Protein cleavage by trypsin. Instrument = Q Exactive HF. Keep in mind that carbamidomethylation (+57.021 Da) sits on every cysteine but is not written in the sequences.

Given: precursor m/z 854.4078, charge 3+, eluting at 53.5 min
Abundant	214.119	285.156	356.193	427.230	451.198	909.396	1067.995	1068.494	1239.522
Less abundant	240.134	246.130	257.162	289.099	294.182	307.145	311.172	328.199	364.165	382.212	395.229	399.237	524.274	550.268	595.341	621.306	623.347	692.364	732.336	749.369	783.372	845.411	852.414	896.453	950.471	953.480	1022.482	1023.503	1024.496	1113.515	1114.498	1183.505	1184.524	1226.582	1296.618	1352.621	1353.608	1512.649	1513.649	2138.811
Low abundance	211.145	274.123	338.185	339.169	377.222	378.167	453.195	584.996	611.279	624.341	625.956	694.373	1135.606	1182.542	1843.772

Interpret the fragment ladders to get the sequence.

The 3+ precursor at m/z 854.4078 corresponds to a neutral mass of 2560.202 Da.

Beginning at water plus a proton (19.018), read the y ions from the C-terminus:
y2 307.145: +288.127 = perhaps C(+57.02) + K (order unknown)
y3 364.165: +57.020 = G
y4 451.198: +87.033 = S
y5 550.268: +99.070 = V
y6 621.306: +71.038 = A
y7 749.369: +128.063 = Q
y8 909.396: +160.027 = C(+57.02)
y9 1022.482: +113.086 = L/I
y11 1239.522: +217.040 = perhaps C(+57.02) + G (order unknown)
y12 1352.621: +113.099 = L/I
y13 1512.649: +160.028 = C(+57.02)
Going from the last y ion to the whole peptide (MH+): 1048.56 = a gap (residues unknown)

b ladder from the N-terminus, baseline proton = 1.007:
b 214.119: +213.112 = perhaps G + R, or N + V (order unknown)
b 285.156: +71.037 = A
b 356.193: +71.037 = A
b 427.230: +71.037 = A

The complement of y 1512.649 lies 622.34 from b 427.230: a gap (residues unknown)

Partial sequence: [213.112]AAA[622.34]CL[217.040]LCQAVSG[288.127]. Each L may be isoleucine.

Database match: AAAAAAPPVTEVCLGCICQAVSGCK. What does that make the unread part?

- AAA: calculated 213.111, observed 213.112
- PPVTEV: calculated 622.333, observed 622.34
- GC[Carbamidomethyl]: calculated 217.052, observed 217.040
- C[Carbamidomethyl]K: calculated 288.126, observed 288.127
Whole peptide: calculated 2560.191 Da, measured 2560.202.

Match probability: 99%
Marked peaks:
ion	m/z
y2	307.145
y3	364.165
y4	451.198
y5	550.268
y6	621.306
y7	749.369
y8	909.396
y9	1022.482
y11	1239.522
y12	1352.621
y13	1512.649
y19++	1067.995
y22+++	783.372
b3	214.119
b4	285.156
b5	356.193
b6	427.230
y7-NH3	732.336
b5-H2O	338.185
a4	257.162
a5	328.199
a6	399.237
int AAP	240.134
int CL-CO	246.130
int CL	274.123
int CQ	289.099
int PPV	294.182
int AAAP	311.172
int PPVT	395.229
int PPVTE	524.274
y19++ iso1	1068.494
y13 iso1	1513.649